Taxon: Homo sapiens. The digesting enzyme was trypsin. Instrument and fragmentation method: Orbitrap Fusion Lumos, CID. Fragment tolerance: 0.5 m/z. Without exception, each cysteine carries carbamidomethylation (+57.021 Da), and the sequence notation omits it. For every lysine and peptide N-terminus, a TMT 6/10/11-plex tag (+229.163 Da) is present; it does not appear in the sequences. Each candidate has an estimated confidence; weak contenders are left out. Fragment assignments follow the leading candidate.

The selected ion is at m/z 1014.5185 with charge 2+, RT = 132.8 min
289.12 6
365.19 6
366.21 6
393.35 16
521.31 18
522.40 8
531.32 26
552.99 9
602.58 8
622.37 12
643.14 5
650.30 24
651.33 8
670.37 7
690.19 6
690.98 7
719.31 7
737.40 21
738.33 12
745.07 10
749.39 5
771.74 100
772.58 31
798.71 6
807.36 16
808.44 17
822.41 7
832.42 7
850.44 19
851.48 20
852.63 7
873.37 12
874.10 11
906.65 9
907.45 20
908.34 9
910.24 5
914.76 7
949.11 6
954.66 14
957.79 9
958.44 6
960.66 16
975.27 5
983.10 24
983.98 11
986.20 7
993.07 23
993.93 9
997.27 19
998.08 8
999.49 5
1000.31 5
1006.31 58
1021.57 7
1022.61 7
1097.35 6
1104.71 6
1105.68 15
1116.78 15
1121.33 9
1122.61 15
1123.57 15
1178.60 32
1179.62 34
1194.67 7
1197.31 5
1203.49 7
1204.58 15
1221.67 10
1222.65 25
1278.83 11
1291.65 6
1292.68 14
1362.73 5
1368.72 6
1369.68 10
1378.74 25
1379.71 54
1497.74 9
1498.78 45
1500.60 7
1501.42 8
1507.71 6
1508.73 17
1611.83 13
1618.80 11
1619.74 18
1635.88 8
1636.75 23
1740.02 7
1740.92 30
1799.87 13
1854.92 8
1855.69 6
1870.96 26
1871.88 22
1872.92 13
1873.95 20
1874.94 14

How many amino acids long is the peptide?
15 residues.

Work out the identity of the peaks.
289.12 y2
365.19 a1
393.35 b1
521.31 b2
522.40 b2 iso1
531.32 y4
622.37 a3
650.30 b3
651.33 b3 iso1
719.31 b4-H2O
737.40 b4
738.33 b4 iso1
807.36 y6
822.41 a5
832.42 b5-H2O
850.44 b5
907.45 b6
908.34 b6 iso1
1021.57 b7
1122.61 b8
1178.60 y10
1203.49 b9-H2O
1204.58 b9-NH3
1221.67 b9
1291.65 y11
1368.72 b10
1378.74 y12
1497.74 b11
1507.71 y13
1618.80 y14-NH3
1635.88 y14
1740.02 b13

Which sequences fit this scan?
YQESLGNTVFELENR
P(correct): 99%

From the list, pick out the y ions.
y2, y4, y6, y10, y11, y12, y13 and y14.

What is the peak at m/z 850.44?
The peak at m/z 850.44 is the ion b5, which here means the first 5 residues (YQESL), charge 1+.

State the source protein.
E3 ubiquitin-protein ligase Praja-2 (PJA2, O43164), residues 193 to 207.

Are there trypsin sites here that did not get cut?
It has none.